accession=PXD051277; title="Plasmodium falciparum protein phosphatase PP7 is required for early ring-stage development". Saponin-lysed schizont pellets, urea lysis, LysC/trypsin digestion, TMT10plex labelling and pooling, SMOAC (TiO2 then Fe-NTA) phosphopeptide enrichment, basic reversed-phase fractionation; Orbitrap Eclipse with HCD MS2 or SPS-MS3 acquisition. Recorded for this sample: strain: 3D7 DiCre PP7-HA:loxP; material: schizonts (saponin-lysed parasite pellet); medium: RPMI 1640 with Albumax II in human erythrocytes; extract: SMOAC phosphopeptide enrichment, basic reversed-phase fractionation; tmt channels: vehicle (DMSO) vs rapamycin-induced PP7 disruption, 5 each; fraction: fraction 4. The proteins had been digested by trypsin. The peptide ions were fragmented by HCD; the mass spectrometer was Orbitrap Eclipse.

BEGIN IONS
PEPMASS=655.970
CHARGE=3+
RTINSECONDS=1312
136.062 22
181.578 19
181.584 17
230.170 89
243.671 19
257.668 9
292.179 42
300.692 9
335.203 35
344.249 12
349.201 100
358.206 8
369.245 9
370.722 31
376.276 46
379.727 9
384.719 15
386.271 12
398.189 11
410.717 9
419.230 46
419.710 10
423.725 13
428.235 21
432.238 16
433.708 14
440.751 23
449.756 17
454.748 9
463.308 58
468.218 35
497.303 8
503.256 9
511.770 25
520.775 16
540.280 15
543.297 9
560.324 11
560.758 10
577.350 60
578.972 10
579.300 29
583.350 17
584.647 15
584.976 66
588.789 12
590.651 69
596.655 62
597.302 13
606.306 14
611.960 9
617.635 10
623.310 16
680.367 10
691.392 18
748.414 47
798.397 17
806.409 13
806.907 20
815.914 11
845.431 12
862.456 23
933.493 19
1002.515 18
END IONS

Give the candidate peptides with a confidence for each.
[+229.1629]-RQS[+79.9663]NAS[+79.9663]ANGNNSK[+229.1629] (99%)

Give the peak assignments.
  230.17 whole tag
  257.67 b2++
  292.18 b3-H3PO4++
  349.20 b4-H3PO4++
  376.28 y1
  384.72 b5-H3PO4++
  386.27 b1
  398.19 b4++
  433.71 b5++
  463.31 y2
  468.22 b6-H3PO4++
  497.30 b2-NH3
  560.32 y3-NH3
  560.76 b8-H3PO4++
  577.35 y3
  583.35 b3-H3PO4
  623.31 prec-H3PO4+++
  691.39 y4
  748.41 y5
  845.43 y6-NH3
  862.46 y6
  933.49 y7
  1002.52 y8-H3PO4

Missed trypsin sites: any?
The peptide has 1, after R1.